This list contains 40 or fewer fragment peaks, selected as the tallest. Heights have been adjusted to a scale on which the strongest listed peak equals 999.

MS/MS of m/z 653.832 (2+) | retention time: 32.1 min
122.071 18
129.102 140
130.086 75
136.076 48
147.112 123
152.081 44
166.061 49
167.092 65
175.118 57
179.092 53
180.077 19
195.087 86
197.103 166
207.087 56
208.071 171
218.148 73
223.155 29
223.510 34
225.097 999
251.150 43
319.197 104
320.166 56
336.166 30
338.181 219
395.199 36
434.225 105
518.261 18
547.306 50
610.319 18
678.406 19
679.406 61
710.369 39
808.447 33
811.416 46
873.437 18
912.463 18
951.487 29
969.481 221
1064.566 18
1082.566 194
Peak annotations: 147.112 [y1+ +K], 218.148 [y2+ +A], 319.197 [y3+ +T], 434.225 [y4+ +D], 547.306 [y5+ +L], 710.369 [y6+ +Y], 811.416 [y7+ +T], 912.463 [y8+ +T], 969.481 [y9+ +G], 1082.566 [y10+ +L], 610.319 [y11++ +H], 225.097 [b2+ +SH], 338.181 [b3+ +L], 395.199 [b4+ +G], 873.437 [b8+], 129.102 [y1-H2O+], 130.086 [y1-NH3+], 951.487 [y9-H2O+], 1064.566 [y10-H2O+], 207.087 [b2-H2O+], 320.166 [b3-H2O+], 197.103 [a2+], 223.155 [internal-HL-CO], 251.150 [internal-HL], 136.076 [imm Y]
Top hit: SHLGTTYLDTAK [confident]
Modified residues: none | Bond coverage: 11 of 11 | From protein: Integrator complex subunit 6 (Ints6, Q6PCM2) | Location: 18-29 | Measured neutral mass: 1305.649 Da | Stretches of unproven order: none

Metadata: The sample was taken from Mus musculus. Digestion of the proteins employed trypsin. Instrument used: Q Exactive HF. Fragmentation used: HCD.